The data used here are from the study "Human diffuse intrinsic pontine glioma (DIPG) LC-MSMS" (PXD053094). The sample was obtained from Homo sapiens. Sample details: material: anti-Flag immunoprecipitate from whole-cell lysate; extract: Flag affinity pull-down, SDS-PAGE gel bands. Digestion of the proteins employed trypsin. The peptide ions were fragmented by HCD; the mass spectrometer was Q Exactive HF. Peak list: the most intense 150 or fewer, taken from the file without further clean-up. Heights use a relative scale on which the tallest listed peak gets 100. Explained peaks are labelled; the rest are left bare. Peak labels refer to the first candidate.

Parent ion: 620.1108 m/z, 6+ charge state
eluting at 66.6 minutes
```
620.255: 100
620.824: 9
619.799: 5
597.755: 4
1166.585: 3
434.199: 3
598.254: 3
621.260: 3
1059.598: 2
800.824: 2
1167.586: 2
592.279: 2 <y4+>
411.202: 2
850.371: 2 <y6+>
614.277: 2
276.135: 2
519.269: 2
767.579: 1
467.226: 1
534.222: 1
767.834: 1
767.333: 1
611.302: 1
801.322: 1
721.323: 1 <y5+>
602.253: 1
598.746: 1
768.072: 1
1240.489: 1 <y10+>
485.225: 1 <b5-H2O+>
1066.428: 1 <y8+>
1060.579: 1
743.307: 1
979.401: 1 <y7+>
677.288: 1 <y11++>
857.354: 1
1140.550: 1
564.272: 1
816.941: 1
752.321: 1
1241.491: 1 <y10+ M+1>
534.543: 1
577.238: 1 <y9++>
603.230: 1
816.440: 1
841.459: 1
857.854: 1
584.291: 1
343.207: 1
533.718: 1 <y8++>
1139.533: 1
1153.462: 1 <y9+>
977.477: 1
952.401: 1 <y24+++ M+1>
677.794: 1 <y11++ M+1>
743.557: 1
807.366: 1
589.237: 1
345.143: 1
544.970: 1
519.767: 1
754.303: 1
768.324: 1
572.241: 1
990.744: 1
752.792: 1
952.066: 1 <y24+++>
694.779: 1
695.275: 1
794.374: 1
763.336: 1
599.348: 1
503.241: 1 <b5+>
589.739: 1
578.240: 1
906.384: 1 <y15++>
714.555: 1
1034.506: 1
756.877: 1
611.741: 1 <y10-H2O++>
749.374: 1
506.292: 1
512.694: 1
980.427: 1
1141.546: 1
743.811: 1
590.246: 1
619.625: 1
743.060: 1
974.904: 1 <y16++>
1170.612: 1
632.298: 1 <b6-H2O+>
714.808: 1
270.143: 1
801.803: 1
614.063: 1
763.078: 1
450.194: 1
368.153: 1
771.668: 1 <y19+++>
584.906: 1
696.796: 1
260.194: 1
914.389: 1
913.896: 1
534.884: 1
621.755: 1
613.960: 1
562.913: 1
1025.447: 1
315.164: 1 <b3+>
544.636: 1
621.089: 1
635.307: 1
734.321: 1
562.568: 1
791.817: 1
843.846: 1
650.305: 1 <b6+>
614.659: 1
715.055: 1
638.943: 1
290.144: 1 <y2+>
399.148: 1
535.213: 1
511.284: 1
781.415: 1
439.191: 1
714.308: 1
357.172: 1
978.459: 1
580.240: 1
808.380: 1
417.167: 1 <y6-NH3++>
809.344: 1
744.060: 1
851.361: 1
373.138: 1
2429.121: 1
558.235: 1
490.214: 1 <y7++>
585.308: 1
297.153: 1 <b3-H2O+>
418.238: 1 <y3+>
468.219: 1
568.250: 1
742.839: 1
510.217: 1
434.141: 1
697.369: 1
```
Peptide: QSVTSFPDADAFHHQVHDDDLLSSSEEEC[Propionamide]KDR
Probability correct: 0.75
Other candidates: none
Observed mass: 3714.621 Da